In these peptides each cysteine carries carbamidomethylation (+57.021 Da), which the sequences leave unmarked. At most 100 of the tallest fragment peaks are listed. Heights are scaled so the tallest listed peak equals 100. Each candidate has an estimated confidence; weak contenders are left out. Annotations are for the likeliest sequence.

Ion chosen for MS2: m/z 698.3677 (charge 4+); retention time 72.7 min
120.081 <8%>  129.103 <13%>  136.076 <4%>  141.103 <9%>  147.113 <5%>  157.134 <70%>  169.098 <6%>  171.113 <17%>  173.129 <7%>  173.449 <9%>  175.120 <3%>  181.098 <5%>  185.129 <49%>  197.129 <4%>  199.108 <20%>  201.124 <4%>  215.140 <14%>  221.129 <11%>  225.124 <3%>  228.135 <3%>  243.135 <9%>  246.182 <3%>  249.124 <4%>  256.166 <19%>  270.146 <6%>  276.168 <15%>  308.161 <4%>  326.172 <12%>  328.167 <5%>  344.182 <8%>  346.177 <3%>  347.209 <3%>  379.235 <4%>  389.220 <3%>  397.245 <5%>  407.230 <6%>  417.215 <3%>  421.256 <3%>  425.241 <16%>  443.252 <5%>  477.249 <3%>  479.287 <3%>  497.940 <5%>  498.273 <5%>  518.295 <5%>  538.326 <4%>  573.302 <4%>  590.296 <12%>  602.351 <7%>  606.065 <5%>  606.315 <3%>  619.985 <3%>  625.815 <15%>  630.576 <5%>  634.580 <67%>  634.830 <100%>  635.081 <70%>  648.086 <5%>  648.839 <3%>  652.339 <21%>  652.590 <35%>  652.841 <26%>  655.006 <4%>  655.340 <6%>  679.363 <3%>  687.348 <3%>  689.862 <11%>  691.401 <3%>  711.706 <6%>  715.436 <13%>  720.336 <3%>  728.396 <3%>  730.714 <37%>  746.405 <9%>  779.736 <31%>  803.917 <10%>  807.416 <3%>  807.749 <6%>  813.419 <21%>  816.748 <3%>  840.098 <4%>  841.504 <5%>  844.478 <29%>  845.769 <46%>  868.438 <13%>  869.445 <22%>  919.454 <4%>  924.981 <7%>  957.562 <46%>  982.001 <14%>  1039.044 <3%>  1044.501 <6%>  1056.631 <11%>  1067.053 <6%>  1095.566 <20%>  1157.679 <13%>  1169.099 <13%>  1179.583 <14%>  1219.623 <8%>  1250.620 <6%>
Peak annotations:
120.081  imm(F)
157.134  a2
175.120  y1
185.129  b2
228.135  GGI internal
256.166  b3
270.146  APT internal
276.168  y2
326.172  IET-18 internal
328.167  PTF-18 internal
344.182  IET internal
346.177  PTF internal
417.215  APTF internal
477.249  y7^2
497.940  y12^3
498.273  y12^3 isotope
518.295  y4
573.302  PTFGGI internal
590.296  y9^2
625.815  y10^2
634.580  y22^4
634.830  y22^4 isotope
635.081  y22^4 2nd isotope
652.339  y23^4
652.590  y23^4 isotope
652.841  y23^4 2nd isotope
655.006  y16^3
655.340  y16^3 isotope
689.862  y11^2
711.706  y18^3
730.714  y19^3
746.405  y12^2
779.736  y20^3
803.917  y13^2
813.419  y21^3
845.769  y22^3
868.438  y14^2
869.445  y23^3
924.981  y15^2
982.001  y16^2
1067.053  y18^2
1095.566  y19^2
1169.099  y20^2
1179.583  y9
1219.623  y21^2
1250.620  y10
Ranking: {"AIAPTFGGINLEDIKAPECFKIETR": "99%"}
Theoretical neutral mass: 2789.4422 Da
Bonds covered: 18 of 24
Measured neutral mass: 2789.442 Da

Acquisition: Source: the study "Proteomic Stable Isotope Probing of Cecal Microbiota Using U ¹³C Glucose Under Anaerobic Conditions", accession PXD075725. Sample details: organism: mouse cecal microbiota; treatment: 100% U-13C glucose labelling; medium: deoxygenated M9 medium with 0.3 g/L sodium thioglycolate; setting: anaerobic incubation. Digestion of the proteins employed trypsin. Mass spectrometer: Orbitrap Fusion Lumos. Fragmentation method: HCD.